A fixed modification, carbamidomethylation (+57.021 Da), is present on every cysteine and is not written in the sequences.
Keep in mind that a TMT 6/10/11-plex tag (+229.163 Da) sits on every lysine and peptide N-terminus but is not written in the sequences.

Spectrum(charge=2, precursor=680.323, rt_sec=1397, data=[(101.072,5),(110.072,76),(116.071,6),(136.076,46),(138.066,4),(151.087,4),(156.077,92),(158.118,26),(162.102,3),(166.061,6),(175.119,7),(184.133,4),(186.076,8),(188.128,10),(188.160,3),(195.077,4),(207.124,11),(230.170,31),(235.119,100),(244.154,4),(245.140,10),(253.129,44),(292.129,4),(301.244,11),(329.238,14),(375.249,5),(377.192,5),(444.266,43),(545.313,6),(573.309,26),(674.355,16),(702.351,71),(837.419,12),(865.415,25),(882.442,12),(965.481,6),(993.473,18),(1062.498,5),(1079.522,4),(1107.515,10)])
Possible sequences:
- VDEEYQNPH (prob. 99%)
PTMs: only the fixed ones
Calculated mass: 1358.6305 Da
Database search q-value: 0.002
Organism: Mus musculus
Observed mass: 1358.631 Da
Annotation: [(101.072, "Imm-Q"), (110.072, "Imm-H"), (136.076, "Imm-Y"), (138.066, "y(1)-H2O"), (156.077, "y(1)"), (230.170, "intact tag"), (235.119, "y(2)-H2O"), (253.129, "y(2)"), (292.129, "internal YQ"), (301.244, "a(1)"), (329.238, "b(1)"), (444.266, "b(2)"), (545.313, "a(3)"), (573.309, "b(3)"), (674.355, "a(4)"), (702.351, "b(4)"), (837.419, "a(5)"), (865.415, "b(5)"), (965.481, "a(6)"), (993.473, "b(6)"), (1079.522, "a(7)"), (1107.515, "b(7)")]

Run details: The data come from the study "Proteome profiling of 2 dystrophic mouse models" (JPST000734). The origin of the sample is Mus musculus. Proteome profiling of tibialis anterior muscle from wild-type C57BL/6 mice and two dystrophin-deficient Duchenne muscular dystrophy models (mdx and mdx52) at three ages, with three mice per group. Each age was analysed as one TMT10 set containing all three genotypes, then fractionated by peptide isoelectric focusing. Sample details: strain: C57BL/6 background; material: tibialis anterior muscle; health: mixed: healthy and Duchenne muscular dystrophy models; time: 80 weeks of age; multiplexed genotypes: wild type, mdx, mdx52 (3 mice each); fraction: IEF fraction 20. Digest: trypsin. MS/MS on Q Exactive, fragmentation by HCD.